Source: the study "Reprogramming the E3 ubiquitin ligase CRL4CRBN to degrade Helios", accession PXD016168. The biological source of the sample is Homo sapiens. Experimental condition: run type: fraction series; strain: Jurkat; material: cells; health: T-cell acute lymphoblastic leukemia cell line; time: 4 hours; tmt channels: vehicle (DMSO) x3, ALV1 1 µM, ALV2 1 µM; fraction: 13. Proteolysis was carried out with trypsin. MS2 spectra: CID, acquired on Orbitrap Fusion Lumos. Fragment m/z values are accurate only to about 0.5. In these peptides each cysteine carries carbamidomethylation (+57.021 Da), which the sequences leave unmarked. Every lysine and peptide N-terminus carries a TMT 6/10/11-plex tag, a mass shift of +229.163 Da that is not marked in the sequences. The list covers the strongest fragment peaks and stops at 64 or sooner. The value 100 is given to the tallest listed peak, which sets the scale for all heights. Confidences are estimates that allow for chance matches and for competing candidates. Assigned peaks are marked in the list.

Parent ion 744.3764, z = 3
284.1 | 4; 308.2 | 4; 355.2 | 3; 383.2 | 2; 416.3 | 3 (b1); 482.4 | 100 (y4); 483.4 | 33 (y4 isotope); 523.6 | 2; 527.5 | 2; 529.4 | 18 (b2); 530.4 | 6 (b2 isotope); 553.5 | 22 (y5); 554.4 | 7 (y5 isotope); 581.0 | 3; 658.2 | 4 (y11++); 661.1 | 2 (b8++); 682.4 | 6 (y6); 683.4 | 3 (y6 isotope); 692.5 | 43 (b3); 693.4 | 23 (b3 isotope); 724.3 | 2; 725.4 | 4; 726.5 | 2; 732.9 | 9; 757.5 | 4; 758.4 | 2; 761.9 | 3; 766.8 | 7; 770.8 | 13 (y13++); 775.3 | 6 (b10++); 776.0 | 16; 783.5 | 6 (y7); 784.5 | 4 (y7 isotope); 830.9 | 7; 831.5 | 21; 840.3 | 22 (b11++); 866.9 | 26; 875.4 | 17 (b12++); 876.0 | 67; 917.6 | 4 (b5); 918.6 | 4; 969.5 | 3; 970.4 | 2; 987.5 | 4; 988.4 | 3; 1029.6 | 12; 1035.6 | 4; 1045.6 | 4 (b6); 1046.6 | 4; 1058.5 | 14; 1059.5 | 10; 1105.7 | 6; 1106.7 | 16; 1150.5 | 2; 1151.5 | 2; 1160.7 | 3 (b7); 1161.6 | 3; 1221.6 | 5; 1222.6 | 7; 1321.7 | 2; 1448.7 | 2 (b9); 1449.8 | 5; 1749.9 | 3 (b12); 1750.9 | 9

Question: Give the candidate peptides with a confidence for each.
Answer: WIYPQQDCQTEAPPLR (99%)

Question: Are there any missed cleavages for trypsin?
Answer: There are none.